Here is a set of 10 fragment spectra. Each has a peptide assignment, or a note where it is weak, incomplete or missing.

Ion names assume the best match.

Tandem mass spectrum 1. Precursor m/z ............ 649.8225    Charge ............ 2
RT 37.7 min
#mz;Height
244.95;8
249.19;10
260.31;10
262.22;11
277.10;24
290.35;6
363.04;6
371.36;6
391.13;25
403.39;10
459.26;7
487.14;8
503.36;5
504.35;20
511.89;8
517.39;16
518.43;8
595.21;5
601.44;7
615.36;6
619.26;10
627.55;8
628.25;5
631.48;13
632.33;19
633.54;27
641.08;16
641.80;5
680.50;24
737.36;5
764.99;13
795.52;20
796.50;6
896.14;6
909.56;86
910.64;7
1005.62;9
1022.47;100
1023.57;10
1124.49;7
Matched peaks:
290.35	y2
403.39	y3
517.39	y4
680.50	y5
795.52	y6
909.56	y7
1022.47	y8
511.89	y8++
277.10	b2
504.35	b4
619.26	b5
1124.49	b9
1005.62	y8-NH3
601.44	b5-H2O
249.19	a2
641.08	p-H2O++
796.50	y6 isotope
910.64	y7 isotope
1023.57	y8 isotope
Interpretation: LYINDYNLDR
Estimated probability: 0.99
Runners-up: n/a
Backbone bonds with an ion: 8 of 9

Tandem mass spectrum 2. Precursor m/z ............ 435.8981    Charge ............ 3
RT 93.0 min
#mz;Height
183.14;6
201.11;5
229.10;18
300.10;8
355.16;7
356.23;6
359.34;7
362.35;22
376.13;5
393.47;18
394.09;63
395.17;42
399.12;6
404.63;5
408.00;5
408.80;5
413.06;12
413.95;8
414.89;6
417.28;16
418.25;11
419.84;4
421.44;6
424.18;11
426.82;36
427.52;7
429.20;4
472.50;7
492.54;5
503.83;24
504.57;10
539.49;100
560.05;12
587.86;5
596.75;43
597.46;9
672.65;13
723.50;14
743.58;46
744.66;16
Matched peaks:
723.50	y6
362.35	y6++
503.83	y9++
539.49	y10++
596.75	y11++
229.10	b2
300.10	b3
201.11	a2
Interpretation: IDAPSVPDLHNK
Estimated probability: 0.90
Runners-up: n/a
Backbone bonds with an ion: 4 of 11

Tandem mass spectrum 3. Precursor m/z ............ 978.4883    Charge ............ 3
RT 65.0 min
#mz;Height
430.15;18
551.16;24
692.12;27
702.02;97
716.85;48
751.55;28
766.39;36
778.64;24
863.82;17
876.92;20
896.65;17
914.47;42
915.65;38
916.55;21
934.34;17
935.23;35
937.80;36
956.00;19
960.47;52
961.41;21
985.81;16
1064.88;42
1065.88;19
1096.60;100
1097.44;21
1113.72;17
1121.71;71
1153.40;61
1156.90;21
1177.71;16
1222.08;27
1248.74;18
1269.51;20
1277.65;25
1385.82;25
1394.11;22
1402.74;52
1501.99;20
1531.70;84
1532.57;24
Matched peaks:
1402.74	y12
702.02	y12++
1501.99	y13
751.55	y13++
716.85	b13++
1531.70	b14
766.39	b14++
1064.88	b19++
1121.71	b20++
1394.11	b25++
934.34	y16++ or y25-H2O+++
1532.57	b14 isotope
Interpretation: DGVC(+57.02)TSNIYGHEVVPNSWLLGDLFLK
Estimated probability: 0.90
Runners-up: n/a
Backbone bonds with an ion: 5 of 25

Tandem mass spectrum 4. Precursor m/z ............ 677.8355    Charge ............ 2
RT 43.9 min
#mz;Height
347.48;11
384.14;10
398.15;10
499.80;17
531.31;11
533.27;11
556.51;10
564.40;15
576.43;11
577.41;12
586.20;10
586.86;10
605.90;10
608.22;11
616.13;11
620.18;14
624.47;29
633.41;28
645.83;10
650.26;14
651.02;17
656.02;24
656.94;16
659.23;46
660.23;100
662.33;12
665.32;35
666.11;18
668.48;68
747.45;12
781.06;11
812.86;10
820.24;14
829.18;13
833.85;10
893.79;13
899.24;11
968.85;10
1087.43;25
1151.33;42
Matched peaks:
608.22	y6
1087.43	y11
747.45	b8
1151.33	b12
398.15	a5
668.48	p-H2O++
Interpretation: APVTGTGYFSGLNA
Estimated probability: 0.60
Runners-up: n/a

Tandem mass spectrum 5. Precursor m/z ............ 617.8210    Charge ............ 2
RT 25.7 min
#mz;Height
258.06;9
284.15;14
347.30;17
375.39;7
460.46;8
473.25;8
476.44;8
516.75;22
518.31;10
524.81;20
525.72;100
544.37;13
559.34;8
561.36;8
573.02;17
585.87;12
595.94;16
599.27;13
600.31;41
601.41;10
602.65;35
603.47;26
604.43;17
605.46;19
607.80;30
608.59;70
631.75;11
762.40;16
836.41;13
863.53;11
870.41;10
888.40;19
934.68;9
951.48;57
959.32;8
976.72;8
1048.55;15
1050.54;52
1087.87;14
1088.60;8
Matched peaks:
347.30	y3
460.46	y4
561.36	y5
836.41	y7
951.48	y8
476.44	y8++
1050.54	y9
525.72	y9++
284.15	b3
888.40	b8
1088.60	b10
258.06	y2-H2O
870.41	b8-H2O
608.59	p-H2O++
Interpretation: AIVDQM(+15.99)TLAEK
Estimated probability: 0.99
Runners-up: n/a
Backbone bonds with an ion: 7 of 10

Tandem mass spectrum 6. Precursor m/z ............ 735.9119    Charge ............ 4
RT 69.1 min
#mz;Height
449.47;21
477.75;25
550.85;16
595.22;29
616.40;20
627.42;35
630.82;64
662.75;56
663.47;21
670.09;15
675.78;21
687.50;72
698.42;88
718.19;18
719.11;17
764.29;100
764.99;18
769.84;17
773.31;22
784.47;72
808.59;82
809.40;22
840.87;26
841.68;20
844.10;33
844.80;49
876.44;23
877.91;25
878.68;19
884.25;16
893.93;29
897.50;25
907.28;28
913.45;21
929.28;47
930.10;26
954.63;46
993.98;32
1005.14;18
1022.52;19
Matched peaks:
616.40	y6
897.50	y9
449.47	y9++
954.63	y10
627.42	y13++
698.42	y15++
784.47	y17++
840.87	y18++
687.50	b16++
773.31	b18++
844.80	b20++
893.93	b21++
929.28	b22++
993.98	b23++
1022.52	b24++
876.44	y19++ or a11
Interpretation: GGAGGTTTTVTTLAALTAAAVAEGPAIIIVSGK
Estimated probability: 0.90
Runners-up: n/a
Backbone bonds with an ion: 9 of 32

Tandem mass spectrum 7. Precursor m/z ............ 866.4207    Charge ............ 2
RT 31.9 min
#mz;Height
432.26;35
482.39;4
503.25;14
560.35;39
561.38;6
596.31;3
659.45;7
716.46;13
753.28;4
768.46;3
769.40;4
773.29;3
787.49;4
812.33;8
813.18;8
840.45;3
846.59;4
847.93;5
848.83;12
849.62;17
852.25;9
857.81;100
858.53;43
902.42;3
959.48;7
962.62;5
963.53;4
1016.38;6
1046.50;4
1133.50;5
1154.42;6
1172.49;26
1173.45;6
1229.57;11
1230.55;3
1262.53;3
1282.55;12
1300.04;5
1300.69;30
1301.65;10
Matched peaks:
432.26	y3
503.25	y4
560.35	y5
659.45	y6
716.46	y7
787.49	y8
902.42	y9
959.48	y10
1046.50	y11
1133.50	y12
1262.53	y13
773.29	b8
1016.38	b11
1172.49	b13
1229.57	b14
1300.69	b15
769.40	y8-H2O
812.33	b9-H2O
1282.55	b15-H2O
857.81	p-H2O++
561.38	y5 isotope
1173.45	b13 isotope
1230.55	b14 isotope
1301.65	b15 isotope
Interpretation: GVTVLESSGDAGVGAPC(+57.02)R
Estimated probability: 0.99
Runners-up: n/a
Backbone bonds with an ion: 11 of 17

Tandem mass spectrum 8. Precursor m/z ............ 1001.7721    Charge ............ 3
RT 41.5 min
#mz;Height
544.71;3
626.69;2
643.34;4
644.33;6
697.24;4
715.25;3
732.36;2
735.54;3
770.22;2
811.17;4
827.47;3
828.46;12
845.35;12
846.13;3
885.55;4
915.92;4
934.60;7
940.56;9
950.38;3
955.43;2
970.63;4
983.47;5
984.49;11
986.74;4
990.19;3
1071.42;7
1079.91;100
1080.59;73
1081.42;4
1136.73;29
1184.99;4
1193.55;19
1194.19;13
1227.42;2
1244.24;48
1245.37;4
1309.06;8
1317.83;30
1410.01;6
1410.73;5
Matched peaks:
544.71	y10++
885.55	y16++
1079.91	y19++
1136.73	y20++
1193.55	y21++
1244.24	y22++
1317.83	y23++
1410.01	y25++
940.56	y25+++
732.36	b7
845.35	b8
715.25	b7-NH3
827.47	b8-H2O
828.46	b8-NH3
Interpretation: AIGQFTNIPYEETAC(+57.02)GYAC(+57.02)SDHASANR
Estimated probability: 0.90
Runners-up: n/a
Backbone bonds with an ion: 8 of 26
Protein match: Peptide hydrolase (BN1708_010051, A0A0G4KMW6)

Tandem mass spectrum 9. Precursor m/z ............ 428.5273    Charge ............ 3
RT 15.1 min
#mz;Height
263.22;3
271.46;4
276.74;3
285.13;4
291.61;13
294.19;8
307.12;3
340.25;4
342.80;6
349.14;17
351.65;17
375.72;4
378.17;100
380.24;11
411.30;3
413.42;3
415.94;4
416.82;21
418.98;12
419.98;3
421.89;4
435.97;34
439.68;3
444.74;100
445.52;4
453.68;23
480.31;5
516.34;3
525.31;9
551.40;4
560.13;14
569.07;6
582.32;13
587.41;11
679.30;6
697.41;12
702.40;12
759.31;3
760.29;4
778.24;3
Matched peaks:
307.12	y2
378.17	y3
525.31	y4
263.22	y4++
582.32	y5
291.61	y5++
697.41	y6
349.14	y6++
516.34	b5
587.41	b6
294.19	b6++
702.40	b7
351.65	b7++
759.31	b8
380.24	b8++
453.68	b9++
411.30	b4-H2O
444.74	b9-H2O++
Interpretation: KNGESADGFAC(+57.02)K
Estimated probability: 0.99
Runners-up: n/a
Backbone bonds with an ion: 6 of 11

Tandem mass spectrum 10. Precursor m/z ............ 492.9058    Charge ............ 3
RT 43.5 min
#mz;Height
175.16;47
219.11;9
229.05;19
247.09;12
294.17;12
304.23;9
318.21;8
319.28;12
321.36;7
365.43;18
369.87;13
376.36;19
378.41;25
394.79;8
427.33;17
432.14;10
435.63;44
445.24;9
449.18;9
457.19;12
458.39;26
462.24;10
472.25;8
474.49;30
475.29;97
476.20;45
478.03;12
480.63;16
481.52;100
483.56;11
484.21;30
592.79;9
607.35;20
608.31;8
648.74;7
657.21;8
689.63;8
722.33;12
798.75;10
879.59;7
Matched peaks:
294.17	y2
365.43	y3
607.35	y6
304.23	y6++
722.33	y7
378.41	b6++
475.29	y5-H2O
435.63	b7++ or y8++
Interpretation: GHWLNFDNGAAFK
Estimated probability: 0.99
Runners-up: n/a
Backbone bonds with an ion: 4 of 12

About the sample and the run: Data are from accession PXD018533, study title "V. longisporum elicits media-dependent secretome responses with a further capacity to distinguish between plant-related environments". Sampled organism(s): Verticillium longisporum. The study compares the secreted proteins (exoproteome) of the vascular plant pathogen Verticillium longisporum grown in different media, including non-plant media, pectin-rich simulated xylem medium and xylem sap extracted from Brassica napus. Pre-grown mycelium was shifted into each medium for four days, and supernatant proteins were analysed by gel-based label-free LC-MS/MS. Sample details: strain: Vl43; material: culture supernatant (exoproteome); medium: simulated xylem medium; time: 4 days in test medium after 4 days pre-culture. enzyme=trypsin. Instrument: LTQ Orbitrap Velos; fragmentation: CID. Fragment m/z values are accurate only to about 0.5.